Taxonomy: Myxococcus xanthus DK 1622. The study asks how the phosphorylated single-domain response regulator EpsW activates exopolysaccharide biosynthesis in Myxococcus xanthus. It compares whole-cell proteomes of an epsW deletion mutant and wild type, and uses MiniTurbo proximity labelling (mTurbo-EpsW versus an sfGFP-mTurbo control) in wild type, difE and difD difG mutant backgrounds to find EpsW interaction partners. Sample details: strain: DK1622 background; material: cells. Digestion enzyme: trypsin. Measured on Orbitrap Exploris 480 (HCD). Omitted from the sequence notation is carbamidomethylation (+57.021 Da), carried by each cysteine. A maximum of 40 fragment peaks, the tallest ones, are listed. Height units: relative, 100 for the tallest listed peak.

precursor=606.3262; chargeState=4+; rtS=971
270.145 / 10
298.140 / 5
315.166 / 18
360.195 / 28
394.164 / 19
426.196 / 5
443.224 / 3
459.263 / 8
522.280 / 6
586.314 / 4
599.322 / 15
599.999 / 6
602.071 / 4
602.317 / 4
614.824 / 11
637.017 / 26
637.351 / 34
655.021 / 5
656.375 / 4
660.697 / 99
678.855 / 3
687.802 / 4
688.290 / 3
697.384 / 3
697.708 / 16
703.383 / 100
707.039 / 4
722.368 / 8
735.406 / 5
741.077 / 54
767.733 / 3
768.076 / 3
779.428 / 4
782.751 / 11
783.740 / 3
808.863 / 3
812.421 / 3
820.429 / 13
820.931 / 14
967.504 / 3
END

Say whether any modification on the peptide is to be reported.
Nope.

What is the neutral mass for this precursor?
2421.276 Da, where the mass equals 4 times (m/z − 1.00728).

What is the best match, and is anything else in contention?
SNLQALRPVSQGQSGSRPAAIER
Assignment confidence: confident, 99%
Also possible: none found

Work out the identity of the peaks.
656.375: y6+
522.280: y10++
586.314: y11++
614.824: y12++
678.855: y13++
722.368: y14++
820.429: y16++
599.322: y17+++
637.017: y18+++
660.697: y19+++
703.383: y20+++
741.077: y21+++
315.166: b3+
443.224: b4+
298.140: b3-NH3+
426.196: b4-NH3+
602.071: p-NH3++++
602.317: p-NH3++++ M+1
637.351: y18+++ M+1
820.931: y16++ M+1

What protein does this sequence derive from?
FHA domain protein (MXAN_1361, Q1DCK5), residues 156 to 178.

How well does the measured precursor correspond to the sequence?
The calculated m/z equals 606.3282; accordingly, the error equals -3.3 ppm.

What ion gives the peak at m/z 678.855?
That's y13++ at m/z 678.855, in other words the last 13 residues (QGQSGSRPAAIER), charge 2+.

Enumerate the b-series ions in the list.
b3 and b4.